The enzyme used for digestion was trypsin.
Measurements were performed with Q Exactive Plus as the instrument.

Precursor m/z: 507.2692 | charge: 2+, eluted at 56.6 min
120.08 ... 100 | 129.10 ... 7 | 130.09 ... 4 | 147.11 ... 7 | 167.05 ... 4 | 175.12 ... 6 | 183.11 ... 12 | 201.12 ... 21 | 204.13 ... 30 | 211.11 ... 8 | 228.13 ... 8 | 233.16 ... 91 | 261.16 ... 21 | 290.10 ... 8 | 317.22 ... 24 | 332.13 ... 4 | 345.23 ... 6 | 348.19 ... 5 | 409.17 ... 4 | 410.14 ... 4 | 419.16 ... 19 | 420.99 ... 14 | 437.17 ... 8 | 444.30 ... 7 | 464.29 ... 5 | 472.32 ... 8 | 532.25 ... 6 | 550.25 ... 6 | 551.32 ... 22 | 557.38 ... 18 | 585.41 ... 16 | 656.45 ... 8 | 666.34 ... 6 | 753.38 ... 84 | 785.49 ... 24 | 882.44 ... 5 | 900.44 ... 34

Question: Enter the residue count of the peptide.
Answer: Residue count: 9.

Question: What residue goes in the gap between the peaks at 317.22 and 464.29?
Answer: Gap of 147.07 observed, consistent with residue mass 147.07 for phenylalanine (F).

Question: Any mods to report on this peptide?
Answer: No reportable modification.

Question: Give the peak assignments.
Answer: y1 +K = 147.11, y2 +G = 204.13, y3 +L = 317.22, y4 +F = 464.29, y5 +S = 551.32, y6 +D = 666.34, y7 +S = 753.38, y8 +F = 900.44, b2 +IF = 261.16, b3 +S = 348.19, b5 +DS = 550.25, y1-H2O = 129.10, y1-NH3 = 130.09, y8-H2O = 882.44, a2 = 233.16, internal SDS = 290.10, internal FSDS = 437.17, F immonium = 120.08

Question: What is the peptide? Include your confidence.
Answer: IFSDSFLGK
Confidence: very high, 99%

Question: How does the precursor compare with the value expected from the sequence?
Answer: The computed m/z is 507.2687; the error is therefore +0.9 ppm.

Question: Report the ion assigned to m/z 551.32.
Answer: That peak, m/z 551.32, is y5: the last 5 residues (SFLGK), charge 1+.